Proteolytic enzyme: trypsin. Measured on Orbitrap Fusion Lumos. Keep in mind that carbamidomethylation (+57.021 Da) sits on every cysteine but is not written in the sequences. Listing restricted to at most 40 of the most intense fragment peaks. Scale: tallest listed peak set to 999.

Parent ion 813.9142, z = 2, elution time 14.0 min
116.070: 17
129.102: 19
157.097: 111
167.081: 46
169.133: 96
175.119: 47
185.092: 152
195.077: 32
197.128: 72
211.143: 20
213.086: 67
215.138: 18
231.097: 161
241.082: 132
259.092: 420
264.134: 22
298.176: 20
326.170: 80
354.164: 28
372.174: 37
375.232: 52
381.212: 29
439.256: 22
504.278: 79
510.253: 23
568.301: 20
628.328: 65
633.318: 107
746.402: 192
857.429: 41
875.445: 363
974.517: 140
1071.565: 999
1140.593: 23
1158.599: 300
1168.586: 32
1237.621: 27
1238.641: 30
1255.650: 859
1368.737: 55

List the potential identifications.
EELPSPVELEESLR, firm

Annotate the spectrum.
ion	m/z
int. PS-CO	157.097
int. PS-H2O	167.081
int. PV-CO	169.133
y1	175.119
int. PS	185.092
int. PV	197.128
int. LP	211.143
a2	231.097
b2-H2O	241.082
b2	259.092
int. LPS	298.176
int. PVE	326.170
b3-H2O	354.164
b3	372.174
y3	375.232
int. PSPV	381.212
int. PVEL	439.256
y4	504.278
int. PSPVE	510.253
y11++	628.328
y5	633.318
y6	746.402
y7-H2O	857.429
y7	875.445
y8	974.517
y9	1071.565
y10-H2O	1140.593
y10	1158.599
y11	1255.650
y12	1368.737